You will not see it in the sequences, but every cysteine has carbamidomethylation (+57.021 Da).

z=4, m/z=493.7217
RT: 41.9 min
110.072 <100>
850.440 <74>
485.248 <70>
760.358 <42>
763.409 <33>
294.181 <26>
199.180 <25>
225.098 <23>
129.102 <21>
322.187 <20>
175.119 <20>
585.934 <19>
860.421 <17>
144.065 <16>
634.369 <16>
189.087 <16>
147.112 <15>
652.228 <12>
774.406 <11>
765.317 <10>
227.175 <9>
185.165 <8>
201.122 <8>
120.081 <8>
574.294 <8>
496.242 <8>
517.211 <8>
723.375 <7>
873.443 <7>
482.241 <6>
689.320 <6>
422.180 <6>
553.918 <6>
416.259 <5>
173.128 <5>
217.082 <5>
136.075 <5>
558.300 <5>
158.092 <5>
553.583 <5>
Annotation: 110.072 [imm H]; 158.092 [y1-NH3]; 175.119 [y1]; 189.087 [a2]; 217.082 [b2]; 422.180 [y3]; 517.211 [y8++]; 553.583 [y13+++]; 553.918 [y13+++ M+1]; 585.934 [y14+++]; 652.228 [y5]; 723.375 [int. PPRKED]; 765.317 [y6]
Putative IDs:
1. DTPPRKEDMHLDDCSR | 0.90
Monoisotopic mass: 1970.8575 Da
Error: +0.1 ppm
Matched intensity: 30%
Bonds covered: 7 of 15
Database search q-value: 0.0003
Protein: Sarcoplasmic/endoplasmic reticulum calcium ATPase 3 (Atp2a3, Q64518)
Neutral mass: 1970.858 Da
Further peaks fit a co-eluting peptide: LLADQAEAR, charge 2, m/z 493.77; its peaks: 227.175 [b2]; 574.294 [y5]; 689.320 [y6]; 760.358 [y7]; 873.443 [y8]

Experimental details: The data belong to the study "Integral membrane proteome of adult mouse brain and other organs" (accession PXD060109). The biological material was derived from Mus musculus. Recorded for this sample: genotype: wild type; material: spleen; extract: integral membrane fraction (carbonate-extracted); time: adult. enzyme=trypsin.